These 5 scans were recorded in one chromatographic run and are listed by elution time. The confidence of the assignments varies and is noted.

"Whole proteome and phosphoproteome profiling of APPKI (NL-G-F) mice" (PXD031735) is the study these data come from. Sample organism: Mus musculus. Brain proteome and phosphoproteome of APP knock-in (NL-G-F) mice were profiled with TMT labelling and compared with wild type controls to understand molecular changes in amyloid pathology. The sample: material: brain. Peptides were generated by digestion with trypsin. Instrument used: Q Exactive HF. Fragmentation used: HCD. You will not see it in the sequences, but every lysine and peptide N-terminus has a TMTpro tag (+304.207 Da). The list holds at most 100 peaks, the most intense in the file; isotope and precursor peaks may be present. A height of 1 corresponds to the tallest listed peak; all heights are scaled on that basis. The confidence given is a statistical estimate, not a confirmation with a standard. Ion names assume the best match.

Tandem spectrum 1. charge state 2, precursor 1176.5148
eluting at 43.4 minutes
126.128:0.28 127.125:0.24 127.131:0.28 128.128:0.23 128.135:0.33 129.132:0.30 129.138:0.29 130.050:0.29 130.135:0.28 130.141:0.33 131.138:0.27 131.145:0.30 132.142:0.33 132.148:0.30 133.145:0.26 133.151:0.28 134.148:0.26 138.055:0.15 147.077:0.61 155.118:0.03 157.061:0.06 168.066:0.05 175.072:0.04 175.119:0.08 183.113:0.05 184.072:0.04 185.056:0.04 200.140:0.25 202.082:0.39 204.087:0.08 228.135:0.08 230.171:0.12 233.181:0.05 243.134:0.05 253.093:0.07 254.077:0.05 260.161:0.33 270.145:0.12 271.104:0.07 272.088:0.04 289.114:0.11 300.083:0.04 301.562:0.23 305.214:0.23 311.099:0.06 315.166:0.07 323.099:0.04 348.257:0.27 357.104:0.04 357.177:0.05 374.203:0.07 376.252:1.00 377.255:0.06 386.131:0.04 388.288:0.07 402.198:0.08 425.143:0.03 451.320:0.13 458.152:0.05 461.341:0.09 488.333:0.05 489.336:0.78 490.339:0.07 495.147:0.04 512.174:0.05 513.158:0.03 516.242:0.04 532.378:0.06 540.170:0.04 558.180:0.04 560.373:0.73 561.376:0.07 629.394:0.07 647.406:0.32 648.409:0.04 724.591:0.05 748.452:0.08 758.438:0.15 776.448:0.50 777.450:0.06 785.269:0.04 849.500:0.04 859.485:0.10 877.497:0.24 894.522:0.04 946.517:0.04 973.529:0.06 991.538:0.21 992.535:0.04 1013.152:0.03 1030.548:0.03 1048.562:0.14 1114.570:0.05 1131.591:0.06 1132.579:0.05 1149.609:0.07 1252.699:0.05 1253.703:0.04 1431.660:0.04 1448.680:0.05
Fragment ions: 147.077 = y1, 260.161 = y2, 374.203 = y3, 376.252 = b1, 489.336 = b2, 560.373 = b3, 647.406 = b4, 776.448 = b5, 877.497 = b6, 991.538 = b7, 1048.562 = b8, 1149.609 = b9, 243.134 = y2-NH3, 357.177 = y3-NH3, 629.394 = b4-H2O, 758.438 = b5-H2O, 859.485 = b6-H2O, 973.529 = b7-H2O, 1030.548 = b8-H2O, 1131.591 = b9-H2O, 1132.579 = b9-NH3, 1448.680 = b12-H3PO4, 348.257 = a1, 461.341 = a2, 532.378 = a3, 748.452 = a5, 849.500 = a6, 157.061 = internal-SS-H2O, 175.072 = internal-SS, 184.072 = internal-SN-H2O, 200.140 = internal-NI-CO, 202.082 = internal-SN, 228.135 = internal-NI, 271.104 = internal-SNS-H2O, 289.114 = internal-SNS, 315.166 = internal-SNI, 402.198 = internal-SSNI, 305.214 = intact tag, 126.128 = reporter ion, 127.125 = reporter ion, 127.131 = reporter ion, 128.128 = reporter ion, 128.135 = reporter ion, 129.132 = reporter ion, 129.138 = reporter ion, 130.135 = reporter ion, 130.141 = reporter ion, 131.138 = reporter ion, 131.145 = reporter ion, 132.142 = reporter ion, 132.148 = reporter ion, 133.145 = reporter ion, 133.151 = reporter ion, 134.148 = reporter ion, 377.255 = b1 iso1, 490.339 = b2 iso1, 561.376 = b3 iso1, 648.409 = b4 iso1, 777.450 = b5 iso1, 992.535 = b7 iso1
Peptide matches:
1. ALASETNGTDS[Phospho]N[Deamidated]GSNSSNIQ, 85%
Mass error: +2.7 ppm | Protein: Protein phosphatase 3 catalytic subunit alpha (Ppp3ca, P63328) | Residues: 502-521 | Taxon: Mus musculus | Precursor neutral mass: 2351.015 Da

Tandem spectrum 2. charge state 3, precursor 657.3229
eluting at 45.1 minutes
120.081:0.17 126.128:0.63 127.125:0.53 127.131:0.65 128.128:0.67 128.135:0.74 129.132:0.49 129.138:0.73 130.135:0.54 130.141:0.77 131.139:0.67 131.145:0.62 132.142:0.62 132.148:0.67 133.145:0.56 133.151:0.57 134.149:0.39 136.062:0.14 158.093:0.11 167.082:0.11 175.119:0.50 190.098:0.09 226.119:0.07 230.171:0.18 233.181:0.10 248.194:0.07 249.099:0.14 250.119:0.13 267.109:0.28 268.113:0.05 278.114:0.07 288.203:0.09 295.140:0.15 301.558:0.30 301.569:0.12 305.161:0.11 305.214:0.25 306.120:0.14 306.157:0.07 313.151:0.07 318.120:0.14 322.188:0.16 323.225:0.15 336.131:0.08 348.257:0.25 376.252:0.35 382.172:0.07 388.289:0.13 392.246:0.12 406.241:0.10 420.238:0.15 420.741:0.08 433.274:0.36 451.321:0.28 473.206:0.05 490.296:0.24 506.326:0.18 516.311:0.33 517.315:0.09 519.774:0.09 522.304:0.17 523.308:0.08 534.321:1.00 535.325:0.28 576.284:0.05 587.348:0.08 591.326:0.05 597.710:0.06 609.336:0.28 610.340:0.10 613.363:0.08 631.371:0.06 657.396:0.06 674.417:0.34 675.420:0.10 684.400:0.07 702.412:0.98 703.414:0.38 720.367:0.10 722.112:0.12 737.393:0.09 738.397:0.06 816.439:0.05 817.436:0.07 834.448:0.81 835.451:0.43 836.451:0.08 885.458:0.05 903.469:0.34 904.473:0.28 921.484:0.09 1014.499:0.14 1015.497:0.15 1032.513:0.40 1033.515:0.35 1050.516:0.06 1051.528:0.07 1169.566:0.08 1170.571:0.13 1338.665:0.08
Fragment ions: 175.119 = y1, 322.188 = y2, 522.304 = y4, 609.336 = y5, 737.393 = y6, 834.448 = y7, 376.252 = b1, 433.274 = b2, 534.321 = b3, 631.371 = b4, 702.412 = b5, 420.238 = b6^2+, 158.093 = y1-NH3, 305.161 = y2-NH3, 591.326 = y5-H2O, 720.367 = y6-NH3, 816.439 = y7-H2O, 903.469 = y8-H3PO4, 1032.513 = y9-H3PO4, 1169.566 = y10-H3PO4, 516.311 = b3-H2O, 613.363 = b4-H2O, 684.400 = b5-H2O, 348.257 = a1, 506.326 = a3, 674.417 = a5, 226.119 = internal-PQ, 249.099 = internal-HE-H2O, 267.109 = internal-HE, 295.140 = internal-PQS-H2O, 306.157 = internal-PAH, 313.151 = internal-PQS, 120.081 = immonium F, 305.214 = intact tag, 126.128 = reporter ion, 127.125 = reporter ion, 127.131 = reporter ion, 128.128 = reporter ion, 128.135 = reporter ion, 129.132 = reporter ion, 129.138 = reporter ion, 130.135 = reporter ion, 130.141 = reporter ion, 131.139 = reporter ion, 131.145 = reporter ion, 132.142 = reporter ion, 132.148 = reporter ion, 133.145 = reporter ion, 133.151 = reporter ion, 134.149 = reporter ion, 268.113 = internal-HE iso1, 420.741 = b6^2+ iso1, 517.315 = b3-H2O iso1, 523.308 = y4 iso1, 535.325 = b3 iso1, 610.340 = y5 iso1, 675.420 = a5 iso1, 703.414 = b5 iso1, 738.397 = y6 iso1, 817.436 = y7-H2O iso1, 835.451 = y7 iso1, 836.451 = y7 iso2, 904.473 = y8-H3PO4 iso1, 1033.515 = y9-H3PO4 iso1, 1170.571 = y10-H3PO4 iso1
Peptide matches:
1. AGTPAHES[Phospho]PQSSIFR via the M+1 peak, 99%
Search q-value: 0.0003 | Precursor neutral mass: 1968.947 Da (M+1 peak)

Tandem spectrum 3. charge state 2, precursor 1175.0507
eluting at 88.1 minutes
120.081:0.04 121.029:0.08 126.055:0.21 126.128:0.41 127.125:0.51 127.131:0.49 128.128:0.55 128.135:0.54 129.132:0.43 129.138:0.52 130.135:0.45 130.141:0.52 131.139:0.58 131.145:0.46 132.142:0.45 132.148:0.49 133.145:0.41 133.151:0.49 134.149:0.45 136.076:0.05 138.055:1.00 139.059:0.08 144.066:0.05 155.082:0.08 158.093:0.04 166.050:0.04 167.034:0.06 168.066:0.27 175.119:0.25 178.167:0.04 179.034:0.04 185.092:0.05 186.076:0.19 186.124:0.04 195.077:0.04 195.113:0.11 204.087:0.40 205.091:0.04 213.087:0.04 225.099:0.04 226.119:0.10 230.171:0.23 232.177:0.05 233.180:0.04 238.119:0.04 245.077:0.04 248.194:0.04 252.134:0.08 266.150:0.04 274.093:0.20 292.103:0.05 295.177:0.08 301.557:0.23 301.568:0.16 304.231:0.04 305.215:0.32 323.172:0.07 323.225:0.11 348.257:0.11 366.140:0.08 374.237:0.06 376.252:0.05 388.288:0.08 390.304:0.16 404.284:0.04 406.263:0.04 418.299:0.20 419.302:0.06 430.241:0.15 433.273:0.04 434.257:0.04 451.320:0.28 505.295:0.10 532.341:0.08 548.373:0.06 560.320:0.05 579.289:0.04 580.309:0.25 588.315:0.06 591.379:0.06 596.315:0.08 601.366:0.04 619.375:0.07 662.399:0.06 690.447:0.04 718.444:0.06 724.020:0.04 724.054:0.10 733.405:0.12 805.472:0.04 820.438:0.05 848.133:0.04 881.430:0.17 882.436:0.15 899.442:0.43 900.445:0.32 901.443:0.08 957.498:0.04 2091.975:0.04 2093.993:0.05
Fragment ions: 175.119 = y1, 430.241 = y4, 899.442 = y9, 418.299 = b1, 532.341 = b2, 619.375 = b3, 718.444 = b4, 805.472 = b5, 158.093 = y1-NH3, 596.315 = y6-H2O, 881.430 = y9-H2O, 601.366 = b3-H2O, 390.304 = a1, 591.379 = a3, 690.447 = a4, 120.081 = immonium F, 305.215 = intact tag, 126.128 = reporter ion, 127.125 = reporter ion, 127.131 = reporter ion, 128.128 = reporter ion, 128.135 = reporter ion, 129.132 = reporter ion, 129.138 = reporter ion, 130.135 = reporter ion, 130.141 = reporter ion, 131.139 = reporter ion, 131.145 = reporter ion, 132.142 = reporter ion, 132.148 = reporter ion, 133.145 = reporter ion, 133.151 = reporter ion, 134.149 = reporter ion, 419.302 = b1 iso1, 882.436 = y9-H2O iso1, 900.445 = y9 iso1, 901.443 = y9 iso2
Peptide matches:
1. INSVSS[Phospho]QFSDGPMPSPSAR via the M+1 peak, 70%
2. INSVSSQFS[Phospho]DGPMPSPSAR via the M+1 peak, 15%
The fragments leave the site open.
Protein: Receptor-type tyrosine-protein phosphatase N2 (Ptprn2, P80560) | Residues: 676-694 | Taxon: Mus musculus | Precursor neutral mass: 2348.087 Da (M+1 peak)

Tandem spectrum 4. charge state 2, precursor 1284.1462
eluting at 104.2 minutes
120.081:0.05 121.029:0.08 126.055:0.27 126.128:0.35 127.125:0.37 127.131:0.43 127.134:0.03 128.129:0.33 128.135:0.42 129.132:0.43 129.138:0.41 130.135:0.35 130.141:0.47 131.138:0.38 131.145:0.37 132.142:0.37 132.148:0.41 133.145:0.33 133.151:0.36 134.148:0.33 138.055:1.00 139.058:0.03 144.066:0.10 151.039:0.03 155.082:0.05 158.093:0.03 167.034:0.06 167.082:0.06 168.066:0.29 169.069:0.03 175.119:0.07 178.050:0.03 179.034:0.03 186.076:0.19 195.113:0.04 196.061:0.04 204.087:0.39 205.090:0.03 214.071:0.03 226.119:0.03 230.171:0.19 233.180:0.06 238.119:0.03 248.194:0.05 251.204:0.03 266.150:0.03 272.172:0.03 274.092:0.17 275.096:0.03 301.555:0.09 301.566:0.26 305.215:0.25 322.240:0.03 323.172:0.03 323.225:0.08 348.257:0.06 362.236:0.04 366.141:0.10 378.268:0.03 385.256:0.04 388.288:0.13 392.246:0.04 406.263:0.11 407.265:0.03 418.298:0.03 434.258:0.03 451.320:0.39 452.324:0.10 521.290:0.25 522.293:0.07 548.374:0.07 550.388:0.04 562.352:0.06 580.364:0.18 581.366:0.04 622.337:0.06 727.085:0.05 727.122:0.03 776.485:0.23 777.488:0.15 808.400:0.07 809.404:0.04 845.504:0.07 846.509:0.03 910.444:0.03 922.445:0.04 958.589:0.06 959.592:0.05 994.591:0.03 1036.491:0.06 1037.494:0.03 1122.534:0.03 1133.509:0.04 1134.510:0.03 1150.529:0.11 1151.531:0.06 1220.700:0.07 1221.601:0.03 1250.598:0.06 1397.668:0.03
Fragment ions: 451.320 = y1, 580.364 = y2, 776.485 = y4, 406.263 = b1, 521.290 = b2, 622.337 = b3, 808.400 = b5, 922.445 = b6, 1036.491 = b7, 1150.529 = b8, 562.352 = y2-H2O, 845.504 = y5-H3PO4, 958.589 = y6-H3PO4, 1133.509 = b8-NH3, 378.268 = a1, 1122.534 = a8, 120.081 = immonium F, 305.215 = intact tag, 126.128 = reporter ion, 127.125 = reporter ion, 127.131 = reporter ion, 127.134 = reporter ion, 128.129 = reporter ion, 128.135 = reporter ion, 129.132 = reporter ion, 129.138 = reporter ion, 130.135 = reporter ion, 130.141 = reporter ion, 131.138 = reporter ion, 131.145 = reporter ion, 132.142 = reporter ion, 132.148 = reporter ion, 133.145 = reporter ion, 133.151 = reporter ion, 134.148 = reporter ion, 407.265 = b1 iso1, 452.324 = y1 iso1, 522.293 = b2 iso1, 581.366 = y2 iso1, 777.488 = y4 iso1, 809.404 = b5 iso1, 846.509 = y5-H3PO4 iso1, 959.592 = y6-H3PO4 iso1, 1037.494 = b7 iso1, 1134.510 = b8-NH3 iso1, 1151.531 = b8 iso1
Peptide matches:
1. TDTGENNNVFNLS[Phospho]PVEK via the M+1 peak, 90%
2. TDTGENNNVFN[Deamidated]LS[Phospho]PVEK, 10%
The 1 Da shift has two readings: isotope or deamidation.
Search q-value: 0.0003 | Protein: Membrane-associated phosphatidylinositol transfer protein 2 (Pitpnm2, Q6ZPQ6) | Residues: 117-133 | Taxon: Mus musculus | Precursor neutral mass: 2566.278 Da (M+1 peak)

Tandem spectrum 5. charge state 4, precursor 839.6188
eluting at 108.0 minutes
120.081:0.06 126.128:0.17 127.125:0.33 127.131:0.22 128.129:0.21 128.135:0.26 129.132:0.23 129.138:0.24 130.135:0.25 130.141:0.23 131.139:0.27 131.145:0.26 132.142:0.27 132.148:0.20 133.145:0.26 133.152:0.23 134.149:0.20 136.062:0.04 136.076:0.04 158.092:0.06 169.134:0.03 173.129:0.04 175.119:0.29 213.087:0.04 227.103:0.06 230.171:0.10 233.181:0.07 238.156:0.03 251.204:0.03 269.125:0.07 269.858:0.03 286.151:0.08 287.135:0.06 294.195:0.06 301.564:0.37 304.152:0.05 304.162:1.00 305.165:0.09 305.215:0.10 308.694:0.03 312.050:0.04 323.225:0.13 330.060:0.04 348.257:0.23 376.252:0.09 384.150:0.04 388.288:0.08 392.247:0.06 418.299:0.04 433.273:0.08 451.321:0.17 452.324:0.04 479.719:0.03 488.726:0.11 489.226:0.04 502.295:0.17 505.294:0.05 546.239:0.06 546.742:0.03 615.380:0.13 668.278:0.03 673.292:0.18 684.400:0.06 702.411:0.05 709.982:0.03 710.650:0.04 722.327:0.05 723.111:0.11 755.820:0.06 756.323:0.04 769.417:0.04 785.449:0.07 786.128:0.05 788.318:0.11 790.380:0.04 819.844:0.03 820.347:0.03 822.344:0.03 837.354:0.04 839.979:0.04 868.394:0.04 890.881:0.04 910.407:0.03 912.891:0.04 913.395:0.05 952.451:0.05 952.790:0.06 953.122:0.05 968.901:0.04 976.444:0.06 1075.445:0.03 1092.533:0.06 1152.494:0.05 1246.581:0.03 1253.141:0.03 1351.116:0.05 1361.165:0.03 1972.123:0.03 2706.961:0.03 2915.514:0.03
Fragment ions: 175.119 = y1, 304.162 = y2, 976.444 = y8, 488.726 = y8^2+, 546.239 = y9^2+, 376.252 = b1, 433.273 = b2, 158.092 = y1-NH3, 286.151 = y2-H2O, 287.135 = y2-NH3, 479.719 = y8-H2O^2+, 502.295 = b3-H3PO4, 615.380 = b4-H3PO4, 702.411 = b5-H3PO4, 348.257 = a1, 120.081 = immonium F, 136.076 = immonium Y, 305.215 = intact tag, 126.128 = reporter ion, 127.125 = reporter ion, 127.131 = reporter ion, 128.129 = reporter ion, 128.135 = reporter ion, 129.132 = reporter ion, 129.138 = reporter ion, 130.135 = reporter ion, 130.141 = reporter ion, 131.139 = reporter ion, 131.145 = reporter ion, 132.142 = reporter ion, 132.148 = reporter ion, 133.145 = reporter ion, 133.152 = reporter ion, 134.149 = reporter ion, 305.165 = y2 iso1, 489.226 = y8^2+ iso1, 546.742 = y9^2+ iso1
Peptide matches:
1. AGS[Phospho]ISTLDS[Phospho]LDFARYSDDGNRETDER via the M+1 peak, 25%
2. AGS[Phospho]IST[Phospho]LDSLDFARYSDDGNRETDER via the M+1 peak, 20%
3. AGS[Phospho]ISTLDSLDFARYS[Phospho]DDGNRETDER via the M+1 peak, 20%
4. AGS[Phospho]ISTLDSLDFARY[Phospho]SDDGNRETDER via the M+1 peak, 15%
The fragments leave the site open.
Protein: RAB11-binding protein RELCH (Relch, Q148V7) | Residues: 178-203 | Taxon: Mus musculus | Precursor neutral mass: 3354.446 Da (M+1 peak)